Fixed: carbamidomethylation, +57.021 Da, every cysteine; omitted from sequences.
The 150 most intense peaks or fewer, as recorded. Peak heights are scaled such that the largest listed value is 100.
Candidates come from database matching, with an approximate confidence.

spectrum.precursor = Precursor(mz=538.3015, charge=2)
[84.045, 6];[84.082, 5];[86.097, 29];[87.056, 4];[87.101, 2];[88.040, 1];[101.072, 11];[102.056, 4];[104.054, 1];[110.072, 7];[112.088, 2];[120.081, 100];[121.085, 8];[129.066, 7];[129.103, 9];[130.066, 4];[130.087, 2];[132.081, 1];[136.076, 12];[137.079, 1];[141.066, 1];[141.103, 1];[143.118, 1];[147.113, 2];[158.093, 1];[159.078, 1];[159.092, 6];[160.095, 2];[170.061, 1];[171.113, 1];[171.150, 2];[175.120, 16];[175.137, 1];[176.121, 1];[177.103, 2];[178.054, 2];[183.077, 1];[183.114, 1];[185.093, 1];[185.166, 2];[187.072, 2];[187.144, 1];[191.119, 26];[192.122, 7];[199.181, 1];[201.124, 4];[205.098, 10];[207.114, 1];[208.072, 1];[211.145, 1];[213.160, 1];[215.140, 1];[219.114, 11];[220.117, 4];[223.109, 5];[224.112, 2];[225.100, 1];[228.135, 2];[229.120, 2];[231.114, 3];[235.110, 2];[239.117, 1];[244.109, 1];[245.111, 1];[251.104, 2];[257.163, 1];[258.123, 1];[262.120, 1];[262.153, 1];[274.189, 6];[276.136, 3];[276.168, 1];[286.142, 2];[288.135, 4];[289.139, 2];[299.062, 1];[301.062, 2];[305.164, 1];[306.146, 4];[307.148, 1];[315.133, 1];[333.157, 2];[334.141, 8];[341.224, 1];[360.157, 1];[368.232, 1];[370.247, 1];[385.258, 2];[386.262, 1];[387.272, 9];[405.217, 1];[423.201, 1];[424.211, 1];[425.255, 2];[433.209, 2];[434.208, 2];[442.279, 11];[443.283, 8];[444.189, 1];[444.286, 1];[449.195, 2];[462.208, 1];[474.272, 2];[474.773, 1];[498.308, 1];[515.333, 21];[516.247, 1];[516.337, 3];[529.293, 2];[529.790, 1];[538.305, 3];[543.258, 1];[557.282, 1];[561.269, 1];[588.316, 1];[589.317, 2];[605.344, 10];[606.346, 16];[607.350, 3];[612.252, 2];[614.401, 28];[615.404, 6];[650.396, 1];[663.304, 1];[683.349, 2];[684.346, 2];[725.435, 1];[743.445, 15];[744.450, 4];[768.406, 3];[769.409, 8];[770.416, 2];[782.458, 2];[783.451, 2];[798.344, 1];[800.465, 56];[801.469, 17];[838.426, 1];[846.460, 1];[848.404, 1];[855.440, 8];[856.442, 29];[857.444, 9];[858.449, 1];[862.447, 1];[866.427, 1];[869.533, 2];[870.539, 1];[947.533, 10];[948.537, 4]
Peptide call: GAFGEVQLVR [0.99]
Chemical formula: C48H78N14O14
Monoisotopic mass: 1074.5822 Da
Intensity explained: 58%
Measured neutral mass: 1074.588 Da
Assigned peaks:
mz,ion
120.081,imm. F
800.465,y(7)
86.097,imm. L/I
614.401,y(5)
515.333,y(4)
801.469,y(7) isotope
175.120,y(1)
743.445,y(6)
101.072,a(2)
947.533,y(8)
205.098,int FG
387.272,y(3)
334.141,int FGE
121.085,imm. F isotope
129.066,b(2)
274.189,y(2)
615.404,y(5) isotope
84.045,imm. E-H2O
948.537,y(8) isotope
744.450,y(6) isotope
201.124,int EV-CO
102.056,imm. E
276.136,b(3)
538.305,precursor^2
516.337,y(4) isotope
782.458,y(7)-H2O
177.103,int FG-CO
187.072,int GE
333.157,b(4)
474.272,y(8)^2
228.135,int VQ
87.101,imm. L/I isotope
286.142,int GEV
433.209,int FGEV
529.293,precursor-H2O^2
229.120,int EV
185.166,int LV-CO
112.088,imm. R-NH3
305.164,a(4)
498.308,y(4)-NH3
561.269,b(6)
257.163,y(2)-NH3
158.093,y(1)-NH3
725.435,y(6)-H2O
213.160,int LV
529.790,precursor-H2O^2 isotope
543.258,b(6)-H2O
176.121,y(1) isotope
370.247,y(3)-NH3
159.078,int GE-CO
474.773,y(8)^2 isotope
258.123,b(3)-H2O
444.189,b(5)-H2O
Further peaks fit a co-eluting peptide: AFSYYGPLR [z=2] - b(2) 219.114, b(3) 306.146, y(3) 385.258, y(4) 442.279, y(5) 605.344, y(6) 768.406, y(7) 855.440

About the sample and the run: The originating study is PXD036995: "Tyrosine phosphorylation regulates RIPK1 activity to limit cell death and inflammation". Sample organism: Homo sapiens. Experimental condition: strain: HEK293T; material: cells; genotype: overexpression of Flag-tagged human RIPK1; treatment: anti-Flag pull-down of Flag-RIPK1; extract: anti-Flag immunoprecipitate, in-gel tryptic digest. Protein digestion was performed with trypsin. Spectra from Orbitrap Fusion, fragmentation method HCD.